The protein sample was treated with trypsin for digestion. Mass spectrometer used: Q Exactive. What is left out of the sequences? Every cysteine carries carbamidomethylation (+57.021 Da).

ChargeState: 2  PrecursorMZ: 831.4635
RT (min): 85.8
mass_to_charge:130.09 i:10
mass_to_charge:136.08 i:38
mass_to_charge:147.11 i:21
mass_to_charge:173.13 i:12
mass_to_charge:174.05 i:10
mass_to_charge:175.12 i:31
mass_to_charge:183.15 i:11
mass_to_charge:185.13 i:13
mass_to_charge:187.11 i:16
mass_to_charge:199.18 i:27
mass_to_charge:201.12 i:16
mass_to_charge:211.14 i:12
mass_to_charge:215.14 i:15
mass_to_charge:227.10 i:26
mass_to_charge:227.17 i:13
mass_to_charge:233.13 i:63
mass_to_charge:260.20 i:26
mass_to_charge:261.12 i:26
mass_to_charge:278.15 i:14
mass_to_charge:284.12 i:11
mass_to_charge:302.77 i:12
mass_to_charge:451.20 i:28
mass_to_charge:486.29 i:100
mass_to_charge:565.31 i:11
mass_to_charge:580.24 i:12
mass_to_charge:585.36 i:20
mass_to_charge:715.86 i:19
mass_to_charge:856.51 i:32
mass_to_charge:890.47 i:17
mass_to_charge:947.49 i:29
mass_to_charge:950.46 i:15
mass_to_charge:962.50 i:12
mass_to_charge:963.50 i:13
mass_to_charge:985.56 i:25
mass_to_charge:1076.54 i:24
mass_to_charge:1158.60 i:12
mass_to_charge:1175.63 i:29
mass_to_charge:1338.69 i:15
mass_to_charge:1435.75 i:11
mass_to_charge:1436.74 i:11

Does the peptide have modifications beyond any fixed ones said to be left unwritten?
Yes. Mods: oxidation to kynurenine on W5.

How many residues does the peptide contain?
Number of residues: 14.

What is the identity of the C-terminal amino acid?
Lysine, written K.

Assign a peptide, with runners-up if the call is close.
LLPYW(+3.99)EGTIVPEIK, 90%

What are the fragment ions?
[(147.11, "y1"), (260.20, "y2"), (486.29, "y4"), (585.36, "y5"), (856.51, "y8"), (985.56, "y9"), (1175.63, "y10"), (1338.69, "y11"), (1435.75, "y12"), (227.17, "b2"), (130.09, "y1-NH3"), (199.18, "a2"), (183.15, "int(LP-CO)"), (211.14, "int(LP)"), (215.14, "int(TI)"), (227.10, "int(PE)"), (233.13, "int(PY-CO)"), (261.12, "int(PY)"), (451.20, "int(PYW(+3.99))"), (580.24, "int(PYW(+3.99)E)"), (136.08, "immonium Y"), (1436.74, "y12 iso1")]

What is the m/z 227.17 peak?
The identity of the m/z 227.17 peak is b2: the first 2 residues (LL), charge 1+.

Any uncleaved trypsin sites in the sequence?
Count: 0.

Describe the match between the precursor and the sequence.
Calculation gives m/z 831.4611, hence an error of +2.9 ppm.